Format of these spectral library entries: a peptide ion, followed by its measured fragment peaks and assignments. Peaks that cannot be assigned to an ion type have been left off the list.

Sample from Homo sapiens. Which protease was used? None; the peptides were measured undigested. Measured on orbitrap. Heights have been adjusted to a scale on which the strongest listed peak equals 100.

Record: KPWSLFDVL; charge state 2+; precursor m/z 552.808
120.081 77 F immonium
132.102 52 y1
159.092 8 W immonium
173.128 8 SL-CO internal
187.108 15 DV-CO internal
201.123 7 SL internal
215.103 3 DV internal
226.155 11 b2
231.170 9 y2
256.108 3 WS-H2O internal
256.145 8 PW-CO internal
263.103 12 FD internal
274.120 4 WS internal
284.140 19 PW internal
353.160 9 PWS-H2O internal
371.171 20 PWS internal
376.187 4 LFD internal
394.224 10 b3-H2O
412.234 21 b3
463.218 5 SLFD internal
481.256 4 b4-H2O
484.255 9 PWSL internal
499.267 17 b4
584.356 5 a5
594.341 9 b5-H2O
612.350 50 b5
631.324 6 PWSLF internal
731.427 5 a6
746.352 25 PWSLFD internal
759.419 18 b6
856.435 31 b7-H2O
874.445 100 b7
945.515 4 a8
973.513 11 b8
Probability correct: 99%